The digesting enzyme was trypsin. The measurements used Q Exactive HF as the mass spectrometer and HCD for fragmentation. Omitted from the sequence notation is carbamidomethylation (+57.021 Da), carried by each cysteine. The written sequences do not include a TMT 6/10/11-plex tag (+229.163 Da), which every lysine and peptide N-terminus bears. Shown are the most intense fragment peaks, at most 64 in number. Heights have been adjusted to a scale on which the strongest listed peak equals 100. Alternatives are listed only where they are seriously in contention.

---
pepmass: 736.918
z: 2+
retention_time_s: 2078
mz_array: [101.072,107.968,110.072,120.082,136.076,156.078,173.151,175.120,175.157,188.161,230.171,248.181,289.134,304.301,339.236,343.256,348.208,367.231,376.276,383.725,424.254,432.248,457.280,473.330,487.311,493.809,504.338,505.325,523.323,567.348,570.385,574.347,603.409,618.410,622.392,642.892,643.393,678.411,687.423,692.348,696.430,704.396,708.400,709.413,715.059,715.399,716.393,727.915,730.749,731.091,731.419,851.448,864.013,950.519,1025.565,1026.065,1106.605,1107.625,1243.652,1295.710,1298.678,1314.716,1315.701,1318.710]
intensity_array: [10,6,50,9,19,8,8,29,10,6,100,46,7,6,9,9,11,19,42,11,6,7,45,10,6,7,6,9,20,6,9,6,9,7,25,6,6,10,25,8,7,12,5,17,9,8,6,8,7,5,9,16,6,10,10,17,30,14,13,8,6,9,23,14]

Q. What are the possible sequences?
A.
  HGVVPLATYMR (0.99)

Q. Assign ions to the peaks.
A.
y1 175.12
y7 851.45
y8 950.52
y10 1106.61
b1 367.23
b2 424.25
b3 523.32
b4 622.39
y2-NH3 289.13
b8-H2O++ 493.81
a1 339.24
precursor-H2O++ 727.92
imm H 110.07
imm Y 136.08
tag ion 230.17

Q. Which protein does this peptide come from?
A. Large ribosomal subunit protein eL21 (Rpl21, P20280), residues 22 to 32; it is shared, with other genes numbering 9.

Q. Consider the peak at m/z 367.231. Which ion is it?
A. Ion: b1. m/z: 367.231. Corresponds to the first residue (H), charge 1+.

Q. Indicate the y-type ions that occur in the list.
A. y1, y7, y8 and y10.

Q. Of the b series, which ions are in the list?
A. b1, b2, b3 and b4.